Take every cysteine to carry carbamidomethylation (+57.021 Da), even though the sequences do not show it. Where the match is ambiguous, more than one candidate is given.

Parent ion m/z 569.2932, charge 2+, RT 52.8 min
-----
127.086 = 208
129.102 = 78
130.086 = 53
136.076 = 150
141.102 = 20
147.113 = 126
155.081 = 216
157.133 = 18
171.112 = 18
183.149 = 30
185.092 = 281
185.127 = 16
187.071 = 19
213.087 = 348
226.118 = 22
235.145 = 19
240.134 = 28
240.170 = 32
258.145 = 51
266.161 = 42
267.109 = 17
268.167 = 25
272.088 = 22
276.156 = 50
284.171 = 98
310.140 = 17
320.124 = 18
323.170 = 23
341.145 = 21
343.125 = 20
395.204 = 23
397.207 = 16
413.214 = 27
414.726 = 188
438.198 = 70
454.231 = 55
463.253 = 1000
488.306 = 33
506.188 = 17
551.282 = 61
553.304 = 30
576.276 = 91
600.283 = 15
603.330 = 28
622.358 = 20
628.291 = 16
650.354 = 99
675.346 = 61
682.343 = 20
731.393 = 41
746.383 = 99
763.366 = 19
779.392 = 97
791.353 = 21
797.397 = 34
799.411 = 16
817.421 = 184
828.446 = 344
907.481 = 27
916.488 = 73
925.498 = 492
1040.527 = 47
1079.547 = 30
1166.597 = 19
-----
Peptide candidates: {"PDPPQDLVEK": "99%"}
Chemical formula: C50H80N12O18; Calculated mass: 1136.5714 Da; Mass error: +0.4 ppm; Source protein: Apolipoprotein A-II (apoa2, A0A8P4KSP4); Location: 23-32; Taxon: Dicentrarchus labrax; Neutral mass: 1136.572 Da; Peptide ends: one end was not made by the enzyme
Matched peaks:
-----
127.086 = 208 <?>
129.102 = 78 <y1-H2O>
130.086 = 53 <y1-NH3>
136.076 = 150 <?>
141.102 = 20 <?>
147.113 = 126 <y1>
155.081 = 216 <?>
157.133 = 18 <?>
171.112 = 18 <?>
183.149 = 30 <?>
185.092 = 281 <a2>
185.127 = 16 <?>
187.071 = 19 <?>
213.087 = 348 <b2>
226.118 = 22 <internal PQ>
235.145 = 19 <?>
240.134 = 28 <?>
240.170 = 32 <?>
258.145 = 51 <y2-H2O>
266.161 = 42 <?>
267.109 = 17 <?>
268.167 = 25 <?>
272.088 = 22 <?>
276.156 = 50 <y2>
284.171 = 98 <?>
310.140 = 17 <b3>
320.124 = 18 <?>
323.170 = 23 <internal PPQ>
341.145 = 21 <internal PQD>
343.125 = 20 <?>
395.204 = 23 <?>
397.207 = 16 <?>
413.214 = 27 <?>
414.726 = 188 <y7++>
438.198 = 70 <internal DPPQ>
454.231 = 55 <internal PQDL>
463.253 = 1000 <y8++>
488.306 = 33 <y4>
506.188 = 17 <?>
551.282 = 61 <internal PPQDL>
553.304 = 30 <?>
576.276 = 91 <?>
600.283 = 15 <?>
603.330 = 28 <y5>
622.358 = 20 <?>
628.291 = 16 <?>
650.354 = 99 <internal PPQDLV>
675.346 = 61 <?>
682.343 = 20 <internal PQDLVE>
731.393 = 41 <y6>
746.383 = 99 <?>
763.366 = 19 <b7>
779.392 = 97 <?>
791.353 = 21 <?>
797.397 = 34 <?>
799.411 = 16 <?>
817.421 = 184 <?>
828.446 = 344 <y7>
907.481 = 27 <y8-H2O>
916.488 = 73 <?>
925.498 = 492 <y8>
1040.527 = 47 <y9>
1079.547 = 30 <?>
1166.597 = 19 <?>
-----

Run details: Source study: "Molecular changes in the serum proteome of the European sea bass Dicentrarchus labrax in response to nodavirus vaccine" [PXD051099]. The origin of the sample is Dicentrarchus labrax. The enzyme used for digestion was trypsin. Spectra from Orbitrap Exploris 480.